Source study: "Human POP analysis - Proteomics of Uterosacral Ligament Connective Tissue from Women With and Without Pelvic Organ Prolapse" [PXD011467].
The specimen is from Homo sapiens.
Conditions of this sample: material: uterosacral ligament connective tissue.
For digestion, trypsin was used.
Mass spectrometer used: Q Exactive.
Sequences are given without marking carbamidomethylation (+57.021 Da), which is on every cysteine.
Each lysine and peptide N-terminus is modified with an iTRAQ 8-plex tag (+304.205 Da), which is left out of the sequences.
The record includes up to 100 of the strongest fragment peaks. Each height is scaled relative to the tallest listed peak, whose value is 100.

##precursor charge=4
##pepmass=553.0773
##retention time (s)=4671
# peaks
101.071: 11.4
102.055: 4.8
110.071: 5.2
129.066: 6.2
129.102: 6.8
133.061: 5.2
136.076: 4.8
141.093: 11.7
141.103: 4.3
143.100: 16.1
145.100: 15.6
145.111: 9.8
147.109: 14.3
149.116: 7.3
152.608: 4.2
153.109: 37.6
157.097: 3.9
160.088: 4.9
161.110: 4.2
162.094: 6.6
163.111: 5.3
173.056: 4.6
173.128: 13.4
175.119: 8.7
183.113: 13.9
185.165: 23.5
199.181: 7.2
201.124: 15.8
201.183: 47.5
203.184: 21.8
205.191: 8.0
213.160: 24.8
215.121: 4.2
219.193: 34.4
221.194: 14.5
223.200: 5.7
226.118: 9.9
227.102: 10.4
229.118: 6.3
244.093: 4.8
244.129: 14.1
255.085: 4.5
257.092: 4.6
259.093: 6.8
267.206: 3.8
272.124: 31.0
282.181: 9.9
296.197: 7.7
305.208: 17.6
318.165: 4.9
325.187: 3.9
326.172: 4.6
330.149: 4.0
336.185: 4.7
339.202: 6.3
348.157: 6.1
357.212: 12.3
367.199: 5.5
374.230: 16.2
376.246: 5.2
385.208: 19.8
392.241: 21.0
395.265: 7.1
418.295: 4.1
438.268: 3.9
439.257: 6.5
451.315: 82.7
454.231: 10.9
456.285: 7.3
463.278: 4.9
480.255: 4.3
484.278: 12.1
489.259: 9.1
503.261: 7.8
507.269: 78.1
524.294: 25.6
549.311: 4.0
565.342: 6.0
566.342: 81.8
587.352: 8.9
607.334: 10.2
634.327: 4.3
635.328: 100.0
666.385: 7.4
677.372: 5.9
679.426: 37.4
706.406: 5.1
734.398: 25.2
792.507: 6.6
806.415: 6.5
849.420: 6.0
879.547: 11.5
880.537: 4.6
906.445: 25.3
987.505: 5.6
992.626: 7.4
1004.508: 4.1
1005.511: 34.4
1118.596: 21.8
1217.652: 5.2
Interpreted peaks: 451.315 y1; 566.342 y2; 679.426 y3; 792.507 y4; 879.547 y5; 992.626 y6; 392.241 b1; 507.269 b2; 635.328 b3; 734.398 b4; 849.420 b5; 906.445 b6; 1005.511 b7; 1118.596 b8; 1217.652 b9; 549.311 y2-NH3; 489.259 b2-H2O; 987.505 b7-H2O; 607.334 a3; 129.102 GV-CO internal; 157.097 GV internal; 173.056 N[Deamidated]G internal; 173.128 LS-CO internal; 183.113 LS-H2O internal; 185.165 VL-CO internal; 201.124 LS internal; 213.160 VL internal; 229.118 LD internal; 244.093 DQ internal; 272.124 VN[Deamidated]G internal; 385.208 N[Deamidated]GVL internal; 101.071 imm. Q; 305.208 whole tag
Best hit: SDQVN[Deamidated]GVLVLSLLDK
Confidence: 0.99
Also possible: n/a
PTMs: deamidation on N5
Monoisotopic mass: 2208.2827 Da
Mass error: -1.2 ppm
Protein match: Caveolae-associated protein 1 (CAVIN1, Q6NZI2)
Location: 46-60
Taxon: Homo sapiens
Observed mass: 2208.280 Da